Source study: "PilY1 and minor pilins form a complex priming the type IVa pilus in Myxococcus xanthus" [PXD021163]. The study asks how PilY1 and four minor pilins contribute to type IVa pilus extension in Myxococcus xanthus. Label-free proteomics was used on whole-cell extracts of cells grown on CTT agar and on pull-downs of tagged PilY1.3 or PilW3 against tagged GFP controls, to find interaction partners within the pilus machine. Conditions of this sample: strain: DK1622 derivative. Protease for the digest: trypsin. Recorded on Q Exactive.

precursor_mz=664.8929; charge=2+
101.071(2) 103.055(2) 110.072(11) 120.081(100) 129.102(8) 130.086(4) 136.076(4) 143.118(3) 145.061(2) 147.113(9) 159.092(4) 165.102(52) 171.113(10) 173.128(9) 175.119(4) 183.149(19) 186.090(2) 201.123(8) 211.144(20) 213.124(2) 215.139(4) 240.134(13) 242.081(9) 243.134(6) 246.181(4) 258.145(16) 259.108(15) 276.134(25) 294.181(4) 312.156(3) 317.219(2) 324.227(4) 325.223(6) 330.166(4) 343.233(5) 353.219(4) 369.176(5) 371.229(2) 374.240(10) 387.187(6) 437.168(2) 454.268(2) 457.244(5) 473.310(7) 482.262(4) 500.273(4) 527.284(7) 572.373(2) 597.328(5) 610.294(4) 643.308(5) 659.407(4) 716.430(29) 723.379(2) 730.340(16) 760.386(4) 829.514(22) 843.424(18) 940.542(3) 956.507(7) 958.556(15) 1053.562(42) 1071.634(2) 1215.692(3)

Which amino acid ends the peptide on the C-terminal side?
Lysine, written K.

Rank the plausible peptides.
LGSLELGSVVGAVK
Certainty: almost certain, 99%
Other possibilities: none

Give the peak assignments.
- y1-18, 129.102
- y1-17, 130.086
- a2, 143.118
- y1, 147.113
- b2, 171.113
- b3-18, 240.134
- y2, 246.181
- b3, 258.145
- internal SLE-18, 312.156
- y3, 317.219
- internal SLE, 330.166
- a4, 343.233
- b4-18, 353.219
- b4, 371.229
- y4, 374.240
- internal GSLE, 387.187
- y5, 473.310
- b5-18, 482.262
- b5, 500.273
- y6, 572.373
- y7, 659.407
- y8, 716.430
- y9, 829.514
- y10-18, 940.542
- y10, 958.556
- y11, 1071.634
- y13, 1215.692
Looks chimeric with: FQPLISGEYFK (2+), giving b2 276.134, y2 294.181, y3 457.244, y5 643.308, y6 730.340, y7 843.424, y8 956.507, y9 1053.562